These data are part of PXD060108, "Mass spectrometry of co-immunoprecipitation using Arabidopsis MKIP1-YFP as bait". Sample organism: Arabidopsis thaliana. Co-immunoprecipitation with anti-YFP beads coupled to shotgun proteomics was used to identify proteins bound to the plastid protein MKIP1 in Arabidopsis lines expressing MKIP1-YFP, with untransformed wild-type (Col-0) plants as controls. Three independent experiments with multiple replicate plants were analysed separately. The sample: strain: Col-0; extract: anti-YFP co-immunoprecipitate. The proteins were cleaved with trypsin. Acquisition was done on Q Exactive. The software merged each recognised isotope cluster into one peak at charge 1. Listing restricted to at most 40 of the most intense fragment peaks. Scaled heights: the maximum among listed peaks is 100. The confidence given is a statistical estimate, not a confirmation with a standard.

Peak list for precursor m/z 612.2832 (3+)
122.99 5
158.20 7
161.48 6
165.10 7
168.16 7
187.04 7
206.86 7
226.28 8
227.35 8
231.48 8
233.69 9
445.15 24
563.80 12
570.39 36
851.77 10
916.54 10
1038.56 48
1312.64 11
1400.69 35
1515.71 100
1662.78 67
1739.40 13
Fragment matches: 570.39 [y5]; 1400.69 [y12]; 1515.71 [y13]; 1662.78 [y14]
Peptide call: GDFDDEEEEAQPVVKK (90%)
Mods: none | Mass error: +0.5 ppm | Explained intensity: 54% | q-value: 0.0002 | Precursor neutral mass: 1833.828 Da | Residues the ladder does not order: G1-D2, D5-Q11, P12-K16